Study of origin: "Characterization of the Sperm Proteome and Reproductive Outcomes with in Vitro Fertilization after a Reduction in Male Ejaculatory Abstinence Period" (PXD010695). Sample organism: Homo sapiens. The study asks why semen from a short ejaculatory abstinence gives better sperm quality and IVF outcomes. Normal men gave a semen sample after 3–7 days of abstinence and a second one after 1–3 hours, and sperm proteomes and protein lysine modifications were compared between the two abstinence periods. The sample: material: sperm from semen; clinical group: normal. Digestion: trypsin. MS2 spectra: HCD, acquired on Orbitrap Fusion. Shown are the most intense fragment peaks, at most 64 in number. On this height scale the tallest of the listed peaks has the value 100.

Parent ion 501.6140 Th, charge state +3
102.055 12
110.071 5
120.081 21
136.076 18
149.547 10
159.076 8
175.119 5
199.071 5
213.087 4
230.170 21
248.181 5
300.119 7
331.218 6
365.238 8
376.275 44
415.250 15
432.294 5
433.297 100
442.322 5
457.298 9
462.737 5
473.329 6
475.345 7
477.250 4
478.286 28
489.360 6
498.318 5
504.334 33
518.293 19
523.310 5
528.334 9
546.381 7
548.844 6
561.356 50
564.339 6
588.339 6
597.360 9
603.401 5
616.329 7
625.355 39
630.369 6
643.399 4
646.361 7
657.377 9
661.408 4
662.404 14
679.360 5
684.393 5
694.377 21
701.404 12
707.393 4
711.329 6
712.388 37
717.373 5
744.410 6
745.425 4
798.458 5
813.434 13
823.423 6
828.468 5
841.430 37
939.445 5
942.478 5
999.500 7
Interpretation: (tmt)-TFFSETGAGK(tmt), probability 0.99
Calculated monoisotopic mass: 1501.8182 Da
Backbone bonds with an ion: 9 of 9
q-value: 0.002
Measured neutral mass: 1501.820 Da
Cleavage: one end was not made by the enzyme
Order not shown by the fragments: none
Peaks accounted for: 102.055 imm(E) | 120.081 imm(F) | 159.076 int TG | 230.170 cleaved tag | 331.218 b1 | 376.275 y1 | 433.297 y2 | 478.286 b2 | 504.334 y3 | 561.356 y4 | 597.360 a3 | 625.355 b3 | 662.404 y5 | 684.393 a4 | 694.377 b4-18 | 712.388 b4 | 813.434 a5 | 823.423 b5-18 | 841.430 b5 | 942.478 b6 | 999.500 b7